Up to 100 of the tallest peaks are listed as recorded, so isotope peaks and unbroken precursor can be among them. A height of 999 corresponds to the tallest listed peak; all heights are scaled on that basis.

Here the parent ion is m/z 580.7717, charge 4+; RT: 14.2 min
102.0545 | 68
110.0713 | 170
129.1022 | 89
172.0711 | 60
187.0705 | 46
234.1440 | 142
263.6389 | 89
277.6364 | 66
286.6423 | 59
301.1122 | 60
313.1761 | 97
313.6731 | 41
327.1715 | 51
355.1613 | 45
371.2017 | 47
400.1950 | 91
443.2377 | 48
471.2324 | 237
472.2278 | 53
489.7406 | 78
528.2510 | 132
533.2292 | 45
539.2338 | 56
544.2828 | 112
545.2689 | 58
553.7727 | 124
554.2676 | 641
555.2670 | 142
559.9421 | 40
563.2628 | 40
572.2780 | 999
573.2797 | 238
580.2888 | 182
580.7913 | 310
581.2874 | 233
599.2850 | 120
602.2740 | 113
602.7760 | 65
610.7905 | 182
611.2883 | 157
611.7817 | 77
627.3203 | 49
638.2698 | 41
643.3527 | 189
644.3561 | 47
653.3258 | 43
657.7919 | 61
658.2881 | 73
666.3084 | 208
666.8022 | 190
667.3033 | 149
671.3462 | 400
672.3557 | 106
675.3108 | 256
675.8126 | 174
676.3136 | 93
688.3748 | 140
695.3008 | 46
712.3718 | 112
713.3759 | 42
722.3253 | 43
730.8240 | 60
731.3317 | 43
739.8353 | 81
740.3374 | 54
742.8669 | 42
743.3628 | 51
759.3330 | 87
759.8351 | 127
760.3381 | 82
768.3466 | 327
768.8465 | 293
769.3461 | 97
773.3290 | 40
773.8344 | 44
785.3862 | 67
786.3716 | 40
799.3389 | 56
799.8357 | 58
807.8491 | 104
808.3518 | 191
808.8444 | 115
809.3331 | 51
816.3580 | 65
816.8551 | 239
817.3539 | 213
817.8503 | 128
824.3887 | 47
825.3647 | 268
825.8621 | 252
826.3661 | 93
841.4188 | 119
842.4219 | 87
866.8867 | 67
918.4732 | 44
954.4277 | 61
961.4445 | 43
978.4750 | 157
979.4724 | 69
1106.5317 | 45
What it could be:
1. NREATVNGEENGAHEINNHSK, 99%
Chemical formula: C92H146N34O37 | Calculated mass: 2319.0588 Da | Explained intensity: 73% | Residues the ladder does not order: N1-E3, G12-A13, S20-K21
Fragment matches: imm. E 102.0545, imm. H 110.0713, y(1)-18 129.1022, NG internal 172.0711, GE internal 187.0705, y(2) 234.1440, b(5)-18^2 277.6364, b(5)^2 286.6423, NGE internal 301.1122, b(6)-18^2 327.1715, y(3) 371.2017, b(3) 400.1950, a(4) 443.2377, b(4) 471.2324, y(8)^2 489.7406, a(5) 544.2828, y(10)^2 553.7727, b(5)-18 554.2676, b(5)-18+i 555.2670, b(5) 572.2780, b(5)+i 573.2797, y(5) 599.2850, y(11)-17^2 602.2740, y(11)-17^2+i 602.7760, y(11)^2 610.7905, y(11)^2+i 611.2883, a(6) 643.3527, a(6)+i 644.3561, y(12)-18^2 666.3084, b(6) 671.3462, b(6)+i 672.3557, y(12)^2 675.3108, y(12)^2+i 675.8126, y(12)^2+2i 676.3136, y(6) 712.3718, y(6)+i 713.3759, y(13)-18^2 730.8240, y(13)-18^2+i 731.3317, y(13)^2 739.8353, y(13)^2+i 740.3374, y(14)-18^2 759.3330, y(14)-17^2 759.8351, y(14)-17^2+i 760.3381, y(14)^2 768.3466, y(14)^2+i 768.8465, y(14)^2+2i 769.3461, b(7) 785.3862, y(15)-18^2 816.3580, y(15)-17^2 816.8551, y(15)-17^2+i 817.3539, y(15)-17^2+2i 817.8503, y(15)^2 825.3647, y(15)^2+i 825.8621, y(15)^2+2i 826.3661, y(7) 841.4188, y(7)+i 842.4219, b(9)-17 954.4277, y(8)-17 961.4445, y(8) 978.4750, y(8)+i 979.4724, y(10) 1106.5317

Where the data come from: Conditions of this sample: run type: standard. Fragment ions were generated by HCD. No biological sample was used; the peptides were synthesised.